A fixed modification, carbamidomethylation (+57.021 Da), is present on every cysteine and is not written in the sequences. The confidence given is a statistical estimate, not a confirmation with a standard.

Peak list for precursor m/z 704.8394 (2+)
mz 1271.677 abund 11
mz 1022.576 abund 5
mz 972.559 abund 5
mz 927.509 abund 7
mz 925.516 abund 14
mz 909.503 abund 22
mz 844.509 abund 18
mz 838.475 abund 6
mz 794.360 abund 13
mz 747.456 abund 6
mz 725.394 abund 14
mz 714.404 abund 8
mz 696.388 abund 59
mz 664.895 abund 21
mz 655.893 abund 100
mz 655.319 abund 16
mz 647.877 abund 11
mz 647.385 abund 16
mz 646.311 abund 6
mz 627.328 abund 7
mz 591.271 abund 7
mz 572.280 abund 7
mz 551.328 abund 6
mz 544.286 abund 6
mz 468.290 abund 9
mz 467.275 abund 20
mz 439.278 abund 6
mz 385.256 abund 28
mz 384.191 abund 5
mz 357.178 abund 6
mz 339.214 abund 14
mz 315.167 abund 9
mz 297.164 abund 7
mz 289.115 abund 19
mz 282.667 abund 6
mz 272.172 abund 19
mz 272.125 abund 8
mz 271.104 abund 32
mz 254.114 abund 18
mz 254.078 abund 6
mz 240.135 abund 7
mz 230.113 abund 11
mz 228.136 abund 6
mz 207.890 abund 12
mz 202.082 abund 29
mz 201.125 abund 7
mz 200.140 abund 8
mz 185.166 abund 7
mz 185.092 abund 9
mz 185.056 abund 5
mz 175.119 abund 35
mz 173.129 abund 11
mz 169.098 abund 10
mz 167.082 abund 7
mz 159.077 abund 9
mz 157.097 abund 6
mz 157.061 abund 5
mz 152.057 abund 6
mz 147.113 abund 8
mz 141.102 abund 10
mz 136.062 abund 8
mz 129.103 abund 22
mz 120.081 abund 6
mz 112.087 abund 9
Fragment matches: imm(R-17) = 112.087; y1 = 175.119; b2-17 = 185.056; b2 = 202.082; b3-18 = 271.104; b3 = 289.115; internal NSI = 315.167; b4-18 = 384.191; y3 = 385.256; y4-98 = 468.290; y6-98 = 696.388; y6 = 794.360; y8-98 = 909.503; y9-98 = 1022.576
Leading candidate: SNSINVPMT(ph)PIR
Chance of being right: 99%
PTMs: phosphorylation on T9
Monoisotopic mass: 1407.6582 Da
Error: +4.3 ppm
Protein match: Calcium-transporting ATPase (nca-2, Q1K6I5)
Protein positions: 1314-1325
Observed mass: 1407.664 Da
Order taken from the database: S1-N2, I4-V6, P7-T9, P10-I11

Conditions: The sample was sourced from Neurospora crassa. Sample details: strain: FGSC 2489; genotype: wild type; medium: Vogel's salts, pre-grown on 2% sucrose; treatment: glucomannodextrins; dose: 2 mM; time: 2 minute; extract: IMAC phosphopeptide enrichment. enzyme=trypsin. The measurements were made on Q Exactive.